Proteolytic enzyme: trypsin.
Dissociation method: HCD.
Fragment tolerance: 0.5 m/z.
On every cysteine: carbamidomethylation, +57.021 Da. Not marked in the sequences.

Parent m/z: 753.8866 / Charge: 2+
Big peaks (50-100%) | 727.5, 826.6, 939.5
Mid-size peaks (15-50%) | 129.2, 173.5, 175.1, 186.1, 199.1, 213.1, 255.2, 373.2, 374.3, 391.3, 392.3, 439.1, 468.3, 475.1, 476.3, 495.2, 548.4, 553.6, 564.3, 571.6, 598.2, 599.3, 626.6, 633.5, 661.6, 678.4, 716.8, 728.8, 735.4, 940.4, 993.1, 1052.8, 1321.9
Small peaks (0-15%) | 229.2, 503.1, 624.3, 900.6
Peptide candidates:
1. GQGPDLIVTQAHDR - 99%
Modified residues: none | Calculated monoisotopic mass: 1505.7587 Da | Share of listed intensity explained: 41% | Cleavages seen: 7 of 13 | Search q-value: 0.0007 | Protein's organism: Deinococcus radiodurans | Neutral mass: 1505.759 Da | Residues the ladder does not order: G1-Q2, G3-D5, Q10-D13
Labelled peaks: y1 at 175.1, b2 at 186.1, y5 at 626.6, y12^2 at 661.6, y6 at 727.5, y7 at 826.6, y8 at 939.5, y8+i at 940.4, y9 at 1052.8, y12 at 1321.9